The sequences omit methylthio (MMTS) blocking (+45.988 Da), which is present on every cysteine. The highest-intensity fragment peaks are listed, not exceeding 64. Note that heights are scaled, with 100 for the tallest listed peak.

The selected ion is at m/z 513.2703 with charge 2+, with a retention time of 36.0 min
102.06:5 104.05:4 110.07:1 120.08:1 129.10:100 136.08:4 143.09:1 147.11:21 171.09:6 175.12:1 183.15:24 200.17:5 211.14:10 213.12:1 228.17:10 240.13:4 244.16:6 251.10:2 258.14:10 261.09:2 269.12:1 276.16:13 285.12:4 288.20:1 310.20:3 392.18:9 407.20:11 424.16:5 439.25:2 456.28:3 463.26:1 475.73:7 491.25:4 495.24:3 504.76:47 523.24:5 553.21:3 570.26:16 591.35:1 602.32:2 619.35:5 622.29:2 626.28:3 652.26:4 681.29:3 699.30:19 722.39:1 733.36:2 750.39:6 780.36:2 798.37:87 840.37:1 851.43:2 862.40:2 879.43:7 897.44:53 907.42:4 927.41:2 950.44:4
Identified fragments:
147.11 → y1+
276.16 → y2+
407.20 → y3+
570.26 → y4+
699.30 → y5+
798.37 → y6+
897.44 → y7+
456.28 → b4+
619.35 → b5+
750.39 → b6+
879.43 → b7+
129.10 → y1-H2O+
258.14 → y2-H2O+
681.29 → y5-H2O+
780.36 → y6-H2O+
211.14 → b2-NH3+
439.25 → b4-NH3+
602.32 → b5-NH3+
733.36 → b6-NH3+
862.40 → b7-NH3+
200.17 → a2+
591.35 → a5+
722.39 → a6+
851.43 → a7+
504.76 → prec-NH3++
261.09 → int(ME)
392.18 → int(VEY)
424.16 → int(EYM)
491.25 → int(VVEY)
104.05 → imm M
136.08 → imm Y
Candidate: KVVEYMEK
ID confidence: 0.99
Lower-ranked matches: -
Modified residues: none
Elemental formula: C46H76N10O14S
Calculated monoisotopic mass: 1024.5263 Da
Error: -0.3 ppm
Bond coverage: 7 of 7
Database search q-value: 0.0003
Order not fixed by the main ion series: none

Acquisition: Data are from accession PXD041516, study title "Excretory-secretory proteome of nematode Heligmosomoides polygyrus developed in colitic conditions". The origin of the sample is Heligmosomoides polygyrus bakeri. Digestion enzyme: trypsin. Acquisition instrument: LTQ Orbitrap Elite.